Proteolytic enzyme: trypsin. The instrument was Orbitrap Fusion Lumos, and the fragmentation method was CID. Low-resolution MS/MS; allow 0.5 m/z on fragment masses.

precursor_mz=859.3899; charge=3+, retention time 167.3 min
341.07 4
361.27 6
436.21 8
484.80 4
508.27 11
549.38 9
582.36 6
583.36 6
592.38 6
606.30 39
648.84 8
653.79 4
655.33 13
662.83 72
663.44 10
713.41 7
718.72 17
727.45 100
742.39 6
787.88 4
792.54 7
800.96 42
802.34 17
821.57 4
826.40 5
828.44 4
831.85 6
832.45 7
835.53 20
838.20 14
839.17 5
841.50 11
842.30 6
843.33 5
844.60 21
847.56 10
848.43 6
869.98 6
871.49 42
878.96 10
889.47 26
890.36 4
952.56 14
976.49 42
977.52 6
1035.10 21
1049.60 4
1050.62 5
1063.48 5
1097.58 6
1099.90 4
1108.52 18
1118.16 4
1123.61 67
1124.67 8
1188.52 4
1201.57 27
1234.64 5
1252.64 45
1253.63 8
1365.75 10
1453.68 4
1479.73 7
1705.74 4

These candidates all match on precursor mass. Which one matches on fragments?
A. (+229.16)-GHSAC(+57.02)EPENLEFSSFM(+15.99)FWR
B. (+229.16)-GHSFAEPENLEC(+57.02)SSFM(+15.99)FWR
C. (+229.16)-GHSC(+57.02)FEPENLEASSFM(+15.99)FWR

A; (+229.16)-GHSAC(+57.02)EPENLEFSSFM(+15.99)FWR.

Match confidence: near certain, 99%
Peak assignments:
ion	m/z
y2	361.27
b6^2+	436.21
b7^2+	484.80
y3	508.27
b8^2+	549.38
b4	582.36
b9^2+	606.30
y4	655.33
b10^2+	662.83
b11-18^2+ or b11-17^2+	718.72
b11^2+	727.45
b5	742.39
b12^2+	800.96
y5	802.34
b13-18^2+	835.53
b13^2+ or y13-18^2+	844.60
b6	871.49
b14-18^2+	878.96
y6	889.47
y6 M+1	890.36
b15-18^2+	952.56
y7	976.49
y7 M+1	977.52
b16^2+	1035.10
b8	1097.58
b17^2+	1108.52
y8	1123.61
y8 M+1	1124.67
b18^2+	1201.57
y9-18	1234.64
y9	1252.64
y9 M+1	1253.63
y10	1365.75
b11	1453.68
y11	1479.73
y13	1705.74